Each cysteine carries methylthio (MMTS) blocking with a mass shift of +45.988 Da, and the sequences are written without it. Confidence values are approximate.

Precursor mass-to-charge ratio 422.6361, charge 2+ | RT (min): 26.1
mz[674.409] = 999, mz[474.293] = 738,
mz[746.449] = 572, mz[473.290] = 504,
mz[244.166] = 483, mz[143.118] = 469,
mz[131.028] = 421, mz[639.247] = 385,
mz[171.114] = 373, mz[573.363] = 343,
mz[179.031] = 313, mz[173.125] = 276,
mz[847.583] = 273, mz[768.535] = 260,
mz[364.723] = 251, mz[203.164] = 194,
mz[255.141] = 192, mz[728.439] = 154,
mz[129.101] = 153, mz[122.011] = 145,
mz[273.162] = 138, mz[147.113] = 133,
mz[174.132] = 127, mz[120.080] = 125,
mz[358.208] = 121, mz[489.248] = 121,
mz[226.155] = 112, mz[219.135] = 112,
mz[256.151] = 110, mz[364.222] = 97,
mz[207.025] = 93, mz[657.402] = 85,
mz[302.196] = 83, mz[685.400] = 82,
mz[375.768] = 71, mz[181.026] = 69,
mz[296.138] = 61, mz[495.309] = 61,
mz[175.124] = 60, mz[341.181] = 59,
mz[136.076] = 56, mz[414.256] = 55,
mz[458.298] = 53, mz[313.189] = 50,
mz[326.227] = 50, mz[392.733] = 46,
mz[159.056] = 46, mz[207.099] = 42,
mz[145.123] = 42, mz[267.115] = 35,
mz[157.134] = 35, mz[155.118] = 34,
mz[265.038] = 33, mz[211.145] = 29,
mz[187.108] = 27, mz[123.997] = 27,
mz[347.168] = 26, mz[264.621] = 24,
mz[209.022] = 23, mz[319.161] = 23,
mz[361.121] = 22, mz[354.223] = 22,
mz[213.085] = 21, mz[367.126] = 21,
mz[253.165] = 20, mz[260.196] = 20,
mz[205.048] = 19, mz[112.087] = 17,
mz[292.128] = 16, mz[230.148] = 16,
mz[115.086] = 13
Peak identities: {"147.113": "y(1) +K", "244.166": "y(2) +P", "358.208": "y(3) +N", "489.248": "y(4) +M", "207.025": "b(2) +GC", "129.101": "y(1)-H2O", "226.155": "y(2)-H2O", "341.181": "y(3)-NH3", "179.031": "a(2)"}
Candidate: GCCMNPK (0.90)
Elemental formula: C30H53N9O9S5
Calculated monoisotopic mass: 843.2570 Da
Mass error: +0.8 ppm

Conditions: Source organism: Acipenser baerii. The digest was prepared with trypsin. Instrument | Orbitrap Exploris 480.